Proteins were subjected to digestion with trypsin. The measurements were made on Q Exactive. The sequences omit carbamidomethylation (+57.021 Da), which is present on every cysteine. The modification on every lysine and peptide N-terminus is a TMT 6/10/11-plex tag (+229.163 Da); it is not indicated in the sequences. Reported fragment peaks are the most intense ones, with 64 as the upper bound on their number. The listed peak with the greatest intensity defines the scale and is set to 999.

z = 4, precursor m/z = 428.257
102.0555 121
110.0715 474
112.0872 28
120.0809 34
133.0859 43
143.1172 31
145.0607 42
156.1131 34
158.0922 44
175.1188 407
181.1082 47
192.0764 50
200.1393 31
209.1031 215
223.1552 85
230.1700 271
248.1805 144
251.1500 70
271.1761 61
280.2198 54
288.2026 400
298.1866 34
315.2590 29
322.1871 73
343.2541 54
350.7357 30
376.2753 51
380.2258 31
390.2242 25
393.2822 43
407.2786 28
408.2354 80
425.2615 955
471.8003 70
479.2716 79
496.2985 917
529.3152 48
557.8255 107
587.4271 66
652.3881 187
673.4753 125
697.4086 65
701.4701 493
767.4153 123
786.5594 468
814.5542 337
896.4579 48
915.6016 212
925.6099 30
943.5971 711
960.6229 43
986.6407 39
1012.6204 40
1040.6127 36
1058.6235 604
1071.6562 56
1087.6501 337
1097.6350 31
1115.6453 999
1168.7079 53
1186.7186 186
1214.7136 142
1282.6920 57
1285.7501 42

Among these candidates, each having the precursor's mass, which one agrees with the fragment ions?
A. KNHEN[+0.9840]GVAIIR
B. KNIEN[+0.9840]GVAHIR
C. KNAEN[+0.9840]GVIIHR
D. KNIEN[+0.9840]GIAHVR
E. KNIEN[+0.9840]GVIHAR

B
Matched b and y ions by option: 4 for A, 16 for B, 5 for C, 11 for D and 13 for E.

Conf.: high
Explained peaks: imm E (102.0555), imm H (110.0715), imm R-NH3 (112.0872), y1-NH3 (158.0922), y1 (175.1188), int. AH-CO (181.1082), int. AH (209.1031), int. HI-CO (223.1552), cleaved tag (230.1700), int. HI (251.1500), y2-NH3 (271.1761), y2 (288.2026), y5^2+ (298.1866), int. AHI (322.1871), y3-NH3 (408.2354), y3 (425.2615), y4-NH3 (479.2716), y4 (496.2985), b1 (587.4271), y6 (652.3881), a2 (673.4753), b2 (701.4701), y7 (767.4153), a3 (786.5594), b3 (814.5542), y8 (896.4579), a4 (915.6016), b4 (943.5971), b5-H2O (1040.6127), b5 (1058.6235), a6 (1087.6501), b6-H2O (1097.6350), b6 (1115.6453), a7 (1186.7186), b7 (1214.7136), b8 (1285.7501)